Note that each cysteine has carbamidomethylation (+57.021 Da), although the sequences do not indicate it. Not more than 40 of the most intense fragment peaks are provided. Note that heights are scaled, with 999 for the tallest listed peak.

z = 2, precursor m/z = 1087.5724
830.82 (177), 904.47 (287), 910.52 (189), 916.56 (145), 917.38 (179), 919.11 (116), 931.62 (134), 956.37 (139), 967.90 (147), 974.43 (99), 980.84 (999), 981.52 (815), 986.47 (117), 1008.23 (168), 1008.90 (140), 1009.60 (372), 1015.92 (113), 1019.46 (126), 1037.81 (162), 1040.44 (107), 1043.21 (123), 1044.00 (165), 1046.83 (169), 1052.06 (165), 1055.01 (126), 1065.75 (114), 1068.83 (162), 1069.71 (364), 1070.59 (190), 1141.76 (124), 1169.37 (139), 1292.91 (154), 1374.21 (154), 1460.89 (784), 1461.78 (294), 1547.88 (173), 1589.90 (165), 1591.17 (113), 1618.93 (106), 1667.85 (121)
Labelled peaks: [(904.47, "y9"), (1292.91, "y13"), (1460.89, "y15"), (1461.78, "y15 13C"), (1547.88, "y16"), (1618.93, "y17")]
Ranked matches: {"EALLEASPAGFLASTASSQPVK": "tentative, 60%"}

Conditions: The sample was taken from Ceratopteris richardii. Sample conditions: run type: fraction series; material: frond extract; extract: native extract, size exclusion chromatography. The protease used was trypsin. Instrument: Orbitrap Fusion. MS2 resolution: low (0.5 m/z tolerance).